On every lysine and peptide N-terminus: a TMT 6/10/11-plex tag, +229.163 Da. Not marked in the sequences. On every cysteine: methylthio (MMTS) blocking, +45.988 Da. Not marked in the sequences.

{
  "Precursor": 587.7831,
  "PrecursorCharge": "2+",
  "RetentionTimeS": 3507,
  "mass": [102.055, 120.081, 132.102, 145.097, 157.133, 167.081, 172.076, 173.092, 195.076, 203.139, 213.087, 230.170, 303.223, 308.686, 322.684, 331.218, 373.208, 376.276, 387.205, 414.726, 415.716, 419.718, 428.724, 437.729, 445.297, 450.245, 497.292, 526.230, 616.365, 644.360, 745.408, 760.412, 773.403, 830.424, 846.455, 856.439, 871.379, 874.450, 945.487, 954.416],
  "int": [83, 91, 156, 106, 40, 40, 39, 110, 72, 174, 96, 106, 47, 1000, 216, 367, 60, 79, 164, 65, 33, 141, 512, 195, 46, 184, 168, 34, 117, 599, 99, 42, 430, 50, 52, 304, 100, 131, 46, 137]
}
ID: TPS[Phospho]FETAL
Conf.: confident, 98%
Calculated monoisotopic mass: 1173.5522 Da
Mass error: -0.4 ppm
Intensity explained: 40%
Bonds covered: 4 of 7
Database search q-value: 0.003
Source protein: Obscurin (Obscn, A2AAJ9)
Residues: 7887-7894
Cleavage: one end was not made by the enzyme
Residues the ladder does not order: P2-E5
Peak assignments: 644.360 b4-H3PO4 | 773.403 b5-H3PO4 | 331.218 b1 | 203.139 y2 | 497.292 b3-H3PO4 | 132.102 y1 | 954.416 b6-H2O | 874.450 b6-H3PO4 | 230.170 whole tag | 871.379 b5 | 120.081 immonium F | 102.055 immonium E | 303.223 a1 | 945.487 b7-H3PO4

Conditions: Sample organism: Mus musculus. Experimental condition: strain: C57BL/6J; material: quadriceps muscle; extract: TiO2 phosphopeptide enrichment (acetyl-lysine flow-through); sex: male; mixed groups: young, aged, aged + Corylin, pooled reference. Digestion was done with trypsin. These spectra were measured on Orbitrap Fusion Lumos.